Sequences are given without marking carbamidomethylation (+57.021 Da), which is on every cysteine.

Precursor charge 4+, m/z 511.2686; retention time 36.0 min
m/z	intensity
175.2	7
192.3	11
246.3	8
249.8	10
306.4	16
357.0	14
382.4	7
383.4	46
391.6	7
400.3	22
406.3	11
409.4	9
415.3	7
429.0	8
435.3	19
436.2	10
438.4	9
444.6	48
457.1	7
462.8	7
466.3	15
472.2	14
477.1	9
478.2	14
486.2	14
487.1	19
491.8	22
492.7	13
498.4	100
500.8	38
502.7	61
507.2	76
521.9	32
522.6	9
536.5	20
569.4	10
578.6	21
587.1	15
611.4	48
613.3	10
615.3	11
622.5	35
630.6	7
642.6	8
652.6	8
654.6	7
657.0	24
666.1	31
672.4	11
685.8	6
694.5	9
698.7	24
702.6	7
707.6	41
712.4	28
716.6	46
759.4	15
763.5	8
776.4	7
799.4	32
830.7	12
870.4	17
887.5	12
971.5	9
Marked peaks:
mz,ion
246.3,y2
383.4,y3
192.3,y3++
498.4,y4
249.8,y4++
611.4,y5
306.4,y5++
712.4,y6
357.0,y6++
799.4,y7
400.3,y7++
870.4,y8
971.5,y9
486.2,y9++
521.9,y10++
578.6,y11++
642.6,y12++
685.8,y13++
652.6,y18+++
615.3,b5
672.4,b6
759.4,b7
887.5,b8
500.8,b9++
536.5,b10++
587.1,b11++
622.5,b12++
415.3,b12+++
666.1,b13++
716.6,b14++
830.7,b16++
491.8,b9-H2O++
613.3,b12-H2O++
657.0,b13-H2O++
707.6,b14-H2O++
444.6,b13+++ or b8++
478.2,b4 or b14+++
Assignment: SSFRHGSKLATASTIDHAR (near certain)
PTMs: none
Theoretical neutral mass: 2041.0453 Da
Precursor mass error: -0.0 ppm
Matched intensity: 69%
Precursor neutral mass: 2041.045 Da

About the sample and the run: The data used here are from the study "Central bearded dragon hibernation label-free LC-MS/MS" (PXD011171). This sample is of Pogona vitticeps origin. Cleaved with trypsin. The experiment used Orbitrap Fusion Lumos as its mass spectrometer. Low-resolution MS/MS; allow 0.5 m/z on fragment masses.